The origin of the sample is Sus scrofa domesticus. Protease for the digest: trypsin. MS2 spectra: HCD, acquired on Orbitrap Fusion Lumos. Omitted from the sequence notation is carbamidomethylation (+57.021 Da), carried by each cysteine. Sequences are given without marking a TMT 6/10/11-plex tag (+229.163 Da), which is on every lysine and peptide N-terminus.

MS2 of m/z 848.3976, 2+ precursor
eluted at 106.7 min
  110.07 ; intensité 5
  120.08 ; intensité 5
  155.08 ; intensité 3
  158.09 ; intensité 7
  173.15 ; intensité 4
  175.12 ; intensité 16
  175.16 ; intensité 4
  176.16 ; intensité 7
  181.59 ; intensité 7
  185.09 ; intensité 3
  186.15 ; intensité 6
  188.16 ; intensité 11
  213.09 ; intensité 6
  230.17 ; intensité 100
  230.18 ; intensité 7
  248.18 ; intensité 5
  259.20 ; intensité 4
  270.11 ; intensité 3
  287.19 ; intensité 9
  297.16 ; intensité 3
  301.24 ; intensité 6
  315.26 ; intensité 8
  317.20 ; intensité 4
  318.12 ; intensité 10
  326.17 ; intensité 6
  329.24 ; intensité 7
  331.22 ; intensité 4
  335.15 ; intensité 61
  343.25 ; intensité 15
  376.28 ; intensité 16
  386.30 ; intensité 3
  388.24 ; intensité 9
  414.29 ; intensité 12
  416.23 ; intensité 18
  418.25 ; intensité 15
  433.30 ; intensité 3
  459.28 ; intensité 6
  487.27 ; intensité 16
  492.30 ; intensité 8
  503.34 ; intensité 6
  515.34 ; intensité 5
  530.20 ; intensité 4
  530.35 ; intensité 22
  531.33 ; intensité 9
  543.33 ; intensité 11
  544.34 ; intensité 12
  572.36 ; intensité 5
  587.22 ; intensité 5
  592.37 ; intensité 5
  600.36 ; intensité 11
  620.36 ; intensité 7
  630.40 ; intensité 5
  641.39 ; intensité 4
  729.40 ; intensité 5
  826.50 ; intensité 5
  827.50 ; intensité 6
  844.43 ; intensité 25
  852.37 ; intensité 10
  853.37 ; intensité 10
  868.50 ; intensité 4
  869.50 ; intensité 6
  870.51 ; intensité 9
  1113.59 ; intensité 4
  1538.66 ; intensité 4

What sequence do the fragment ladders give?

Precursor m/z 848.3976, charge 2+, neutral mass 1694.781 Da.

For the y series, read from the C-terminus and start from water plus a proton (19.018):
y1 175.12: +156.10 = R
y2 335.15: +160.03 = C(+57.02)
y 852.37: +517.22 = a gap, left open
Going from the last y ion to the whole peptide (MH+): 843.42 = a gap, left open

b-ion ladder, read starting at the N-terminus, from a single proton (1.007):
b1 287.19: +286.18 = G with the terminal +229.16
b2 416.23: +129.04 = E
b3 487.27: +71.04 = A
b4 600.36: +113.09 = L/I
b5 729.40: +129.04 = E
b6 844.43: +115.03 = D

These singly charged ions give only part of the sequence: GEALED[517.22 Da]CR. Mass does not tell L from I, so L stands for either.

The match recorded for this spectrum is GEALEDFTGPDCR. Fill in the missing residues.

517.22 = FTGPD (calculated 517.217)
Whole peptide: calculated 1694.777 Da, measured 1694.781.

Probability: 99%
Labelled peaks:
120.08 → Imm-F
158.09 → y1-NH3
175.12 → y1
230.17 → whole tag
259.20 → a1
270.11 → int GPD
287.19 → b1
318.12 → y2-NH3
335.15 → y2
388.24 → a2
416.23 → b2
459.28 → a3
487.27 → b3
530.20 → y4-NH3
572.36 → a4
587.22 → y5-NH3
600.36 → b4
729.40 → b5
844.43 → b6
852.37 → y7
853.37 → y7 13C